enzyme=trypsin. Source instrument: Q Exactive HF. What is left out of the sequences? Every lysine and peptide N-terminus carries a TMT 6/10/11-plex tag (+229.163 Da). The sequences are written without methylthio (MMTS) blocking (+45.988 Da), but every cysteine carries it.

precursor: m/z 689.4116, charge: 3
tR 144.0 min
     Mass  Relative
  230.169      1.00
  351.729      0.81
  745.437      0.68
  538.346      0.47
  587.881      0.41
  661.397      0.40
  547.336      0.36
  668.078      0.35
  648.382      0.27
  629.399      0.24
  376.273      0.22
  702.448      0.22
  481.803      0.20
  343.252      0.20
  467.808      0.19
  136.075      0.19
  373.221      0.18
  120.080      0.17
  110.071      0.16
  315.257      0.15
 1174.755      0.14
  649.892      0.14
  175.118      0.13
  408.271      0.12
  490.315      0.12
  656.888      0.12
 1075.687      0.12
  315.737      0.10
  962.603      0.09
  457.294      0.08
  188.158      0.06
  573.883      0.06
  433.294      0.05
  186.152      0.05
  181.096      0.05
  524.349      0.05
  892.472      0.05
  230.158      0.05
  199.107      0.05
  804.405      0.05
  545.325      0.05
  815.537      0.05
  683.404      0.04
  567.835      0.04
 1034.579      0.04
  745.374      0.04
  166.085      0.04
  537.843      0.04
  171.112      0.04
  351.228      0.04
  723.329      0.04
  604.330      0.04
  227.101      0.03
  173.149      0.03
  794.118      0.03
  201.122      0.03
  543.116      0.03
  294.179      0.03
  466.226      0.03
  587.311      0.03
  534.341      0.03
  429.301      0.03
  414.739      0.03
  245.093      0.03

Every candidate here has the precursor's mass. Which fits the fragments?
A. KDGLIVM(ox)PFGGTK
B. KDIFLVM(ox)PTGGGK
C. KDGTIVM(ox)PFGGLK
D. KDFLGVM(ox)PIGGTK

Answer: B
b and y ions with a match: 4 for A, 19 for B, 3 for C and 6 for D.

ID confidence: 99%
Annotation: {"y1": 376.27, "y2": 433.29, "y3": 490.32, "y4": 547.34, "y5": 648.38, "y6": 745.44, "y6++": 373.22, "y7": 892.47, "b2": 702.45, "b2++": 351.73, "b3": 815.54, "b3++": 408.27, "b4": 962.60, "b4++": 481.80, "b5": 1075.69, "b5++": 538.35, "b6": 1174.76, "b6++": 587.88, "b7++": 661.40, "precursor-CH4SO+++": 668.08, "precursor-H2O+++": 683.40, "int(PT-CO)": 171.11, "int(PT-H2O)": 181.10, "int(PT)": 199.11, "int(M(ox)P)": 245.09, "immonium F": 120.08, "cleaved tag": 230.17}